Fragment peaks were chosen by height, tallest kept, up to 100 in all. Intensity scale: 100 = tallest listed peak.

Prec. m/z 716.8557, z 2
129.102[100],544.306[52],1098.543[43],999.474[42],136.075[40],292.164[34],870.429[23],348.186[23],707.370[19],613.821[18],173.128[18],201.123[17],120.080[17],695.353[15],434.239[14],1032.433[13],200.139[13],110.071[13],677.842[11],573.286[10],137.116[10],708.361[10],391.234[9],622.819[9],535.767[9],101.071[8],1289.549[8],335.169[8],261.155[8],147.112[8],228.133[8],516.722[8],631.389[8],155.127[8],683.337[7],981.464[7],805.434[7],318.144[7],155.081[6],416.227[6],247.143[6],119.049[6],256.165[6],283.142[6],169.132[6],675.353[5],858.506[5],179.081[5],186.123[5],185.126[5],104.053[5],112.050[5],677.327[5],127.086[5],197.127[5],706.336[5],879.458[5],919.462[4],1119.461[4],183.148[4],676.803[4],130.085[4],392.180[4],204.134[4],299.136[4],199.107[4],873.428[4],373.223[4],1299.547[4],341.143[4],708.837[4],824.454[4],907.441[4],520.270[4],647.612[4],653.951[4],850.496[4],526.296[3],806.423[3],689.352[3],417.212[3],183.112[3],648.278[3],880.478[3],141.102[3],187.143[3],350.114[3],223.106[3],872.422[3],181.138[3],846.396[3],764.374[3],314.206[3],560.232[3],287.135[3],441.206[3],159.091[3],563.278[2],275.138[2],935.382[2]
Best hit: (+43.01)-YKVEYYPVSGGK - 99%
Calculated monoisotopic mass: 1431.7034 Da; Precursor error: -4.6 ppm; Backbone bonds with an ion: 10 of 11; Measured neutral mass: 1431.697 Da; Order not fixed by the main ion series: P7-V8
Peak assignments:
- y1-H2O+, 129.102
- y1-NH3+, 130.085
- immonium Y, 136.075
- y1+, 147.112
- a1+, 179.081
- y2-H2O+, 186.123
- y2+, 204.134
- y3+, 261.155
- b2-NH3+, 318.144
- b2+, 335.169
- y4+, 348.186
- internal VEY, 392.180
- b3-H2O+, 416.227
- b3-NH3+, 417.212
- b3+, 434.239
- internal KVEY, 520.270
- y6-H2O+, 526.296
- y6+, 544.306
- b4+, 563.278
- y11++, 613.821
- y7-H2O+, 689.352
- y7+, 707.370
- y8+, 870.429
- y9-H2O+, 981.464
- y9+, 999.474
- y10+, 1098.543

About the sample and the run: Sample: Homo sapiens. The sample: material: cultured cells; method: SILAC triplex (light, medium, heavy), Q Exactive HCD DDA; mixed cell types: embryonic stem cells, embryonic stem cell-derived MSC, bone marrow-derived MSC; extract: nuclear protein fraction; fraction: 11. The digestion used trypsin. The method of fragmentation was HCD.